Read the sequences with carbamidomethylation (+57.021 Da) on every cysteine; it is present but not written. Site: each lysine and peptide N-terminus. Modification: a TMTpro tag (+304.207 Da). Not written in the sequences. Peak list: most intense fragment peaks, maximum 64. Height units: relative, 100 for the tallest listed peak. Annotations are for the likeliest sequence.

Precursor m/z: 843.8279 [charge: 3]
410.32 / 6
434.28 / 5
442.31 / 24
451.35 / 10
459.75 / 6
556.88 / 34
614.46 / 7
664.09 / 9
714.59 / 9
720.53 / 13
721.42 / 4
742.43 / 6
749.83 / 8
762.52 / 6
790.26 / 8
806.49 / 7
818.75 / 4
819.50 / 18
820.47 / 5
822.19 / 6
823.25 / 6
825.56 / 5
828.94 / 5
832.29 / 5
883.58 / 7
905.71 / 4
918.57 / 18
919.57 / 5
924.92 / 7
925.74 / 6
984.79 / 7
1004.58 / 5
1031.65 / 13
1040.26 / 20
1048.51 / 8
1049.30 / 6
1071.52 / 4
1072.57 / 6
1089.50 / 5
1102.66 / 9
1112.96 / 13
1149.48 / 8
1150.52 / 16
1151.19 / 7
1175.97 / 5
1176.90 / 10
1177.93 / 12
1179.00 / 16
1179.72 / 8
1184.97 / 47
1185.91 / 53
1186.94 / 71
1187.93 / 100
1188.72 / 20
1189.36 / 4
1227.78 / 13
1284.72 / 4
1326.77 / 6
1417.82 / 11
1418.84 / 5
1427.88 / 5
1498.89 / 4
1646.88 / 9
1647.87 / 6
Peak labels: b1 (434.28), y2++ (442.31), y1 (451.35), y4++ (556.88), y5++ (614.46), y6++ (664.09), y7++ (714.59), b4 (720.53), b4 13C (721.42), y9++ (806.49), b5 (819.50), b5 13C (820.47), y2 (883.58), y11++ (905.71), b6 (918.57), b6 13C (919.57), y13++ (984.79), b7 (1031.65), b14++ (1040.26), b8 (1102.66), y5 (1227.78), y6 (1326.77), b11 (1417.82), b11 13C (1418.84), y7 (1427.88), y8 (1498.89), b13 (1646.88), b13 13C (1647.87)
Likeliest peptide: EQSAVVLATVDNDKK
Confidence in the match: 99%
PTMs: only the fixed ones
Elemental formula: C92[13C]21H192N22[15N]6O35
Calculated mass: 2528.4632 Da
Error: -0.5 ppm
Intensity explained: 36%
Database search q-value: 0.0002
Source protein: Regucalcin (RGN, Q15493)
Protein positions: 84-98
Protein's organism: Homo sapiens
Measured neutral mass: 2528.462 Da

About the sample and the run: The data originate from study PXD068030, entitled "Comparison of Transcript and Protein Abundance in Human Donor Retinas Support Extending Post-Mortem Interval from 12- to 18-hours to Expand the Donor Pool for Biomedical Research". The sample originates from Homo sapiens. Experimental condition: material: retina (macular punch inferior to fovea); mixed in multiplex: post-mortem interval 12 h and 18 h, 7 donors; fraction: high pH fraction 27% acetonitrile. Protease for the digest: trypsin. The spectra come from Orbitrap Eclipse, and fragmentation was by CID. Low-resolution MS/MS; allow 0.5 m/z on fragment masses.